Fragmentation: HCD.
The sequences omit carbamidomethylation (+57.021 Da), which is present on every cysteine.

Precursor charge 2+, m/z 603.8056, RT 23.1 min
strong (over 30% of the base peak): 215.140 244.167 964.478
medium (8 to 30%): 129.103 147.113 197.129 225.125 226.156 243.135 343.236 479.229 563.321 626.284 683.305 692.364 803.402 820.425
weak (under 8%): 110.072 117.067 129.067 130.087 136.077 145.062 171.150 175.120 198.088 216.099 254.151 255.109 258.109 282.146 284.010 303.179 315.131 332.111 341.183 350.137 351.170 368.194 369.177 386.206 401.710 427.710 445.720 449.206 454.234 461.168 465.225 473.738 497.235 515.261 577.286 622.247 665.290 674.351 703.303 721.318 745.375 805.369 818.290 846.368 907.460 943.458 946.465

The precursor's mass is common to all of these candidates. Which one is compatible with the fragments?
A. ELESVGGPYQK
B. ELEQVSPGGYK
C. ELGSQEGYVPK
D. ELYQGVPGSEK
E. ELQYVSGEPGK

(C)

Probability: 99%
Peak assignments: 147.113 [y1], 244.167 [y2], 343.236 [y3], 563.321 [y5], 692.364 [y6], 820.425 [y7], 907.460 [y8], 454.234 [y8(2+)], 964.478 [y9], 243.135 [b2], 129.103 [y1-18], 130.087 [y1-17], 226.156 [y2-18], 674.351 [y6-18], 803.402 [y7-17], 401.710 [y7-18(2+)], 445.720 [y8-17(2+)], 946.465 [y9-18], 473.738 [y9-18(2+)], 225.125 [b2-18], 282.146 [b3-18], 369.177 [b4-18], 497.235 [b5-18], 626.284 [b6-18], 683.305 [b7-18], 846.368 [b8-18], 215.140 [a2], 117.067 [int GS-28], 145.062 [int GS], 197.129 [int VP], 198.088 [int SQ-18], 216.099 [int SQ], 258.109 [int QE], 315.131 [int QEG], 350.137 [int EGY], 386.206 [int LGSQ], 449.206 [int EGYV], 136.077 [Y immonium]